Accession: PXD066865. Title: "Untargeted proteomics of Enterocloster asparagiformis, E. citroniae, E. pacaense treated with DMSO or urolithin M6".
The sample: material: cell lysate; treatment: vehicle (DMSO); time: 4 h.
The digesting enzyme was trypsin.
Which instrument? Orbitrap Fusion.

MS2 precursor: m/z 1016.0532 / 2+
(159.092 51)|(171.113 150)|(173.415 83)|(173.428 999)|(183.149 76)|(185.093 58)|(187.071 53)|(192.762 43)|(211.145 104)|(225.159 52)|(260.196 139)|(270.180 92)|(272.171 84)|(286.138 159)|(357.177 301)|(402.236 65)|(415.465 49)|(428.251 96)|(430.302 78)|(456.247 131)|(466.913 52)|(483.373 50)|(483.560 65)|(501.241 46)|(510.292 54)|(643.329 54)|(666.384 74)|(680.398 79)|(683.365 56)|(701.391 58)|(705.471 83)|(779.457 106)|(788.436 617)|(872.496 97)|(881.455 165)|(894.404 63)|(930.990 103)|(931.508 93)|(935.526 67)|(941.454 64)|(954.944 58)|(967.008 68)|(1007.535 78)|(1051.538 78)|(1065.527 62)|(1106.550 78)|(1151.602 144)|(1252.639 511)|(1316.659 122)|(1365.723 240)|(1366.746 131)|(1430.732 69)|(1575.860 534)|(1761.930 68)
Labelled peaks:
- 260.196: y2
- 430.302: y4
- 705.471: y6
- 935.526: y8
- 1151.602: y10
- 1252.639: y11
- 1365.723: y12
- 683.365: y12²⁺
- 1575.860: y14
- 788.436: y14²⁺
- 1761.930: y16
- 881.455: y16²⁺
- 930.990: y17²⁺
- 171.113: b2
- 270.180: b3
- 456.247: b5
- 666.384: b7
- 779.457: b8
- 428.251: a5
- 1007.535: precursor-NH3²⁺
- 183.149: PL-CO internal
- 187.071: GE internal
- 211.145: PL internal
- 286.138: VGE internal
- 357.177: AVGE internal
Likeliest peptide: VAVGEPLLTTDDDFKAVIK
Match confidence: confident
Alternatives: none
Mods: none | Elemental formula: C92H151N21O30 | Explained intensity: 59% | Bond coverage: 10 of 18 | Observed mass: 2030.092 Da